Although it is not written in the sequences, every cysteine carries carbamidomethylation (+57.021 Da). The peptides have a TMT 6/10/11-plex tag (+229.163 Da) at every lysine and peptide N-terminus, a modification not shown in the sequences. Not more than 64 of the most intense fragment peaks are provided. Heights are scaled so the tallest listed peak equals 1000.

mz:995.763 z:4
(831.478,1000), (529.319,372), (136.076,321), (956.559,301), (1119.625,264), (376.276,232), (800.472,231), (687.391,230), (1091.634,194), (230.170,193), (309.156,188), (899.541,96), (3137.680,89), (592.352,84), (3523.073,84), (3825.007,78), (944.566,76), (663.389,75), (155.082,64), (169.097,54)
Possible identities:
* LAN[+0.9840]GTIVGYPGATAYEGNILEAECDILIPAASEK - fairly confident, 85%
Explained intensity: 90%
Bond coverage: 11 of 33
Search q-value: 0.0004
Source protein: Glutamate dehydrogenase 1, mitochondrial (glud1a, Q6NZ29)
Position in protein: 339-372
Neutral mass: 3979.023 Da
Fragment matches: 136.076 is imm Y, 155.082 is internal-PG, 169.097 is internal-PA, 230.170 is cleaved tag, 376.276 is y1, 529.319 is b3, 592.352 is y3, 663.389 is y4, 687.391 is b5, 800.472 is b6, 831.478 is y6, 899.541 is b7, 944.566 is y7, 956.559 is b8, 1091.634 is a9, 1119.625 is b9

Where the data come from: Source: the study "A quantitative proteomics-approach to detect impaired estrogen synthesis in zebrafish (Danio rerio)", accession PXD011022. The sample under study is from Danio rerio. Proteolysis: trypsin. Spectrometer: Q Exactive.